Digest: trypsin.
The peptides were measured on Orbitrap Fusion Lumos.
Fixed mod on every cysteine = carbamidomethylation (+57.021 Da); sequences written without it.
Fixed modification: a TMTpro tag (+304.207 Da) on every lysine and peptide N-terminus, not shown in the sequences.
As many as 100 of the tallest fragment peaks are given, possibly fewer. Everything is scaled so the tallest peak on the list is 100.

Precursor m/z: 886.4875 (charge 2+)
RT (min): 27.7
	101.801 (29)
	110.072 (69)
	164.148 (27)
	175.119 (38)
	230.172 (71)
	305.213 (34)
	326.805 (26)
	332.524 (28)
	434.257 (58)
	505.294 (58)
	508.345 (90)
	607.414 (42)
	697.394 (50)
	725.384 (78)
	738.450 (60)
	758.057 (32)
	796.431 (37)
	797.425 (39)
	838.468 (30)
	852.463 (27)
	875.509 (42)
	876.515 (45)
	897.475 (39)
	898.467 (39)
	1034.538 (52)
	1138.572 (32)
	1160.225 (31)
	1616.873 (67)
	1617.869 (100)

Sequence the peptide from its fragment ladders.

The precursor m/z of 886.4875 at charge 2+ translates to a neutral mass of 1770.960 Da.

Starting from water plus a proton (19.018), the y series reads from the C-terminus:
y2 508.345: +489.327 = a mass that would fit G + K(+304.21)
y3 607.414: +99.069 = V
y4 738.450: +131.036 = M
y5 875.509: +137.059 = H
Subtract the last y ion from the whole peptide (MH+): 896.46 = a gap that this step does not resolve

Reading from the N-terminal end, the b series starts at a proton (1.007):
b1 434.257: +433.250 = E with the terminal +304.21
b2 505.294: +71.037 = A
b4 725.384: +220.090 = a mass that would fit G + Y
b5 796.431: +71.047 = A
b6 897.475: +101.044 = T
b7 1034.538: +137.063 = H

What the steps support is EA(220.090 Da)ATHMV(489.327 Da); they leave the rest open.

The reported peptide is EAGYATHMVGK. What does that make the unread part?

GY weighs 220.085, for the gap of 220.090.
GK[+304.2071] weighs 489.324, for the gap of 489.327.
Whole peptide: calculated 1770.958 Da, measured 1770.960.

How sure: very high, 99%
Annotation: imm. H = 110.072; b1 = 434.257; b2 = 505.294; y2 = 508.345; y3 = 607.414; b4 = 725.384; y4 = 738.450; b5 = 796.431; y5 = 875.509; y5 13C = 876.515; b6 = 897.475; b7 = 1034.538